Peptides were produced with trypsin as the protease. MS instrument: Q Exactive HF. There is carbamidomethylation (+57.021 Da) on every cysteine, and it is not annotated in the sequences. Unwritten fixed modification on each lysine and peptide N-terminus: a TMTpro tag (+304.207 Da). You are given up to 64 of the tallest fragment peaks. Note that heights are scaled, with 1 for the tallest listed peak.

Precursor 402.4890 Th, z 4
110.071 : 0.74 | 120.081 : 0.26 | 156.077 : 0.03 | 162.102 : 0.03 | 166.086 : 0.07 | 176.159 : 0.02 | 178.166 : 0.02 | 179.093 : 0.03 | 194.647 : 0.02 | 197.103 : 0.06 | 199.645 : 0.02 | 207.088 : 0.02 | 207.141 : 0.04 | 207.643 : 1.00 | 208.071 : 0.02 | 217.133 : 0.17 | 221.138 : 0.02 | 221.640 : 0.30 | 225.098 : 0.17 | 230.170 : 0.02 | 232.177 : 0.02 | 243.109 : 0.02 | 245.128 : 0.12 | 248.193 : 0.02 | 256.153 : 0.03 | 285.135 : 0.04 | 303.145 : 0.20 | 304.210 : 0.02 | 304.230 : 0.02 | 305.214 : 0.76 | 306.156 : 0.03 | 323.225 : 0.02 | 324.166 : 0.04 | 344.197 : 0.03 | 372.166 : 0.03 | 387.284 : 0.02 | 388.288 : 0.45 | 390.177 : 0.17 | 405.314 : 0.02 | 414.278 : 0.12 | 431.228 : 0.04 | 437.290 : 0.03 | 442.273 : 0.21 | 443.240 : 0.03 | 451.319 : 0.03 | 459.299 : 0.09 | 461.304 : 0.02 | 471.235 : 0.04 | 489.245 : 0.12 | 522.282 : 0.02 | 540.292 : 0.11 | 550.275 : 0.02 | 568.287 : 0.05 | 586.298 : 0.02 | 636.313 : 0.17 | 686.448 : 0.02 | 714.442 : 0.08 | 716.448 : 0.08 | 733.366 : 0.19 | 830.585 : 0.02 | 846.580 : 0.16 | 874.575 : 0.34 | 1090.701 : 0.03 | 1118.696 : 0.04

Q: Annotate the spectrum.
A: y1 +F = 166.086 | y2 +H = 303.145 | y3 +S = 390.177 | y4 +V = 489.245 | y4 2+ = 245.128 | y5 +F = 636.313 | y6 +P = 733.366 | b1 +H = 442.273 | b1 2+ = 221.640 | b2 +K = 874.575 | b4 +PF = 1118.696 | y2-H2O = 285.135 | y3-H2O = 372.166 | y4-H2O = 471.235 | a1 = 414.278 | a2 = 846.580 | a4 = 1090.701 | internal-SH-CO = 197.103 | internal-SH-H2O = 207.088 | internal-SH = 225.098 | internal-VSH-H2O = 306.156 | internal-VSH = 324.166 | internal-PFV = 344.197 | internal-PFVS = 431.228 | internal-PFVSH = 568.287 | imm. H = 110.071 | imm. F = 120.081 | tag ion = 305.214

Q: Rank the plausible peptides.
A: HKPFVSHF
P(correct): 0.99

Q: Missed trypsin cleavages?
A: None.

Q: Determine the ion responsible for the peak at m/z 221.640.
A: The identity of the m/z 221.640 peak is b1 2+: the first residue (H), charge 2+.

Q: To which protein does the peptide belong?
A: Elongation factor Tu, mitochondrial (Tufm, P85834), residues 367 to 374; number of other genes with the same peptide: 1.

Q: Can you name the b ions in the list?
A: b1, b2 and b4.